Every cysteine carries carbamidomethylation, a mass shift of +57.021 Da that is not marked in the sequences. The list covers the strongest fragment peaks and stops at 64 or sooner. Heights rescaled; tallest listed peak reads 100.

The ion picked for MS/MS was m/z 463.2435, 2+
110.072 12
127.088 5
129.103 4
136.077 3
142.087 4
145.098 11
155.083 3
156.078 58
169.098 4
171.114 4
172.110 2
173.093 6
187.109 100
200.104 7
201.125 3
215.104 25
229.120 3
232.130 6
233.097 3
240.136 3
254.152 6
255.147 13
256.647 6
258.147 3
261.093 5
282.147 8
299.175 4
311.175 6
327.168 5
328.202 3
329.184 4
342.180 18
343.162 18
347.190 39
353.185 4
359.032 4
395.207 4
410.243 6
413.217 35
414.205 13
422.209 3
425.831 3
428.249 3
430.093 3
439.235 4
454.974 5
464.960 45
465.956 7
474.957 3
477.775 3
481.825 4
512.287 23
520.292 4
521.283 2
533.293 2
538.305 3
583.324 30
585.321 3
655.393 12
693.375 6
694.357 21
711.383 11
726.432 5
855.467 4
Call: DVQAVASVH (prob. 0.99)
Calculated monoisotopic mass: 924.4665 Da; Intensity explained: 68%; Organism: Homo sapiens; Measured neutral mass: 924.472 Da; Residues the ladder does not order: D1-V2
Fragment assignments:
imm. H: 110.072
y1: 156.078
int(AV): 171.114
int(QA-CO): 172.110
a2: 187.109
int(QA): 200.104
b2: 215.104
int(VAS-H2O): 240.136
y2: 255.147
y5(2+): 256.647
int(VAS): 258.147
int(VQA): 299.175
int(AVAS): 329.184
y3: 342.180
b3: 343.162
y7-H2O(2+): 347.190
y4-H2O: 395.207
y4: 413.217
b4: 414.205
y5: 512.287
y6: 583.324
y7-H2O: 693.375
y7-NH3: 694.357
y7: 711.383

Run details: Biological source: Homo sapiens. Precursors were fragmented using HCD.